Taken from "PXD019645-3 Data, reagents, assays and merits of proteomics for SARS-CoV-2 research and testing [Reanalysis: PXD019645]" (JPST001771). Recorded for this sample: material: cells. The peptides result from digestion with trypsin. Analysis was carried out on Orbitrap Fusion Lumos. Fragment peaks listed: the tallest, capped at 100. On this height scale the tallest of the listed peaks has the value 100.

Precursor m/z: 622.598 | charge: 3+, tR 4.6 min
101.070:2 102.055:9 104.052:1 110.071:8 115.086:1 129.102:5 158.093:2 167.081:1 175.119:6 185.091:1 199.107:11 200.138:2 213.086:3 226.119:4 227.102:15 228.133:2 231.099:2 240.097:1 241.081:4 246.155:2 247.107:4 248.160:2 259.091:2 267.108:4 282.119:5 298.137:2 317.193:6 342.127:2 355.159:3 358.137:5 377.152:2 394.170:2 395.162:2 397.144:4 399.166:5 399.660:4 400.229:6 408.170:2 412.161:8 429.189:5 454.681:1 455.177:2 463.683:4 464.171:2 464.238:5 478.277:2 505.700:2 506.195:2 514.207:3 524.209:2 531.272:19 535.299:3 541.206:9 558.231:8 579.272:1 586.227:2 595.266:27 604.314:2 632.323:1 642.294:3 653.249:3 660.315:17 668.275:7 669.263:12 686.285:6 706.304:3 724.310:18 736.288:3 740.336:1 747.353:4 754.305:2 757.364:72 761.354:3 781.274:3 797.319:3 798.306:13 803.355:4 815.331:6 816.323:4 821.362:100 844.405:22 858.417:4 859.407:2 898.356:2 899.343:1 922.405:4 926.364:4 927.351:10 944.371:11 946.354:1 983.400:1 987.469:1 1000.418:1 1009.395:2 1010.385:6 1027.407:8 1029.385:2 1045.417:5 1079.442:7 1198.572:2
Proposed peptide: QYHEQEETPEMM[Oxidation]AAR
Probability: 0.75
Not ruled out: QYHEQEETPEM[Oxidation]MAAR (prob. 0.25)
These differ only in where the modification sits.
Matched peaks under the best match: 101.07 a1 | 102.06 immonium E | 104.05 immonium M | 110.07 immonium H | 158.09 y1-NH3 | 175.12 y1 | 199.11 int. TP | 213.09 int. ET-H2O | 227.10 int. PE | 231.10 int. ET | 241.08 int. EE-H2O | 246.16 y2 | 259.09 int. EE | 267.11 int. HE | 298.14 y5^2 | 317.19 y3 | 399.17 b6-H2O^2 | 399.66 b6-NH3^2 | 400.23 y4-CH4SO | 408.17 b6^2 | 412.16 b3-NH3 | 429.19 b3 | 463.68 b7-H2O^2 | 464.17 b7-NH3^2 | 514.21 b8-H2O^2 | 524.21 int. HEQE | 531.27 y5-CH4SO | 541.21 b4-NH3 | 558.23 b4 | 595.27 y5 | 660.32 y6-CH4SO | 668.28 b5-H2O | 669.26 b5-NH3 | 686.29 b5 | 706.30 y6-H2O | 724.31 y6 | 757.36 y7-CH4SO | 797.32 b6-H2O | 798.31 b6-NH3 | 803.36 y7-H2O | 815.33 b6 | 821.36 y7 | 858.42 y8-CH4SO | 922.41 y8 | 926.36 b7-H2O | 927.35 b7-NH3 | 944.37 b7 | 1027.41 b8-H2O | 1045.42 b8